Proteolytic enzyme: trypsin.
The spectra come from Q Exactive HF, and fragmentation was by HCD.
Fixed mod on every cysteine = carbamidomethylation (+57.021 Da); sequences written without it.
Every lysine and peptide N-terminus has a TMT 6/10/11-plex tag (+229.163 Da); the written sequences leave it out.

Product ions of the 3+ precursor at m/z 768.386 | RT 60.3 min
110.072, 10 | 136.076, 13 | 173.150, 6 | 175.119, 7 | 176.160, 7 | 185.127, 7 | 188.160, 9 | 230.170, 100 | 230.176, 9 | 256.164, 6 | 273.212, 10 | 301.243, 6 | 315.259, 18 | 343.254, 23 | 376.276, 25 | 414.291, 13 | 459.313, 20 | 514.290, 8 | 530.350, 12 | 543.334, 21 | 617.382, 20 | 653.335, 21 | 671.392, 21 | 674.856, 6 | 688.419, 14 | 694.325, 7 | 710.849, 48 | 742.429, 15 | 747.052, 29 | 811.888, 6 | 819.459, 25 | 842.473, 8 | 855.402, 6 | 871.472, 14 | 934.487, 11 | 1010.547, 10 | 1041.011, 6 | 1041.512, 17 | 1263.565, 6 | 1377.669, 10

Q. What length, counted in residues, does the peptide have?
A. 16 amino acid residues.

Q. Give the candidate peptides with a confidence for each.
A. LAEQAERYDDMASAM(ox)K
Match confidence: almost certain

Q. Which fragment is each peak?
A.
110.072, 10 [n/a] | 136.076, 13 [imm. Y] | 173.150, 6 [n/a] | 175.119, 7 [n/a] | 176.160, 7 [n/a] | 185.127, 7 [n/a] | 188.160, 9 [n/a] | 230.170, 100 [intact tag] | 230.176, 9 [n/a] | 256.164, 6 [n/a] | 273.212, 10 [n/a] | 301.243, 6 [n/a] | 315.259, 18 [a(1)] | 343.254, 23 [b(1)] | 376.276, 25 [y(1)] | 414.291, 13 [b(2)] | 459.313, 20 [y(2)-CH4SO] | 514.290, 8 [b(7) 2+] | 530.350, 12 [y(3)-CH4SO] | 543.334, 21 [b(3)] | 617.382, 20 [y(4)-CH4SO] | 653.335, 21 [b(9) 2+] | 671.392, 21 [b(4)] | 674.856, 6 [n/a] | 688.419, 14 [y(5)-CH4SO] | 694.325, 7 [n/a] | 710.849, 48 [b(10) 2+] | 742.429, 15 [b(5)] | 747.052, 29 [precursor-CH4SO 3+] | 811.888, 6 [b(12) 2+] | 819.459, 25 [y(6)-CH4SO] | 842.473, 8 [n/a] | 855.402, 6 [b(13) 2+] | 871.472, 14 [b(6)] | 934.487, 11 [y(7)-CH4SO] | 1010.547, 10 [b(7)-NH3] | 1041.011, 6 [n/a] | 1041.512, 17 [n/a] | 1263.565, 6 [n/a] | 1377.669, 10 [n/a]

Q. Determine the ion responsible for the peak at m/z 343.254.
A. What appears at m/z 343.254 is b(1), namely the first residue (L), charge 1+.

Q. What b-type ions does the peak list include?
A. b1, b2, b3, b4, b5, b6, b7, b9, b10, b12 and b13.

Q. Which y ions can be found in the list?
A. y1.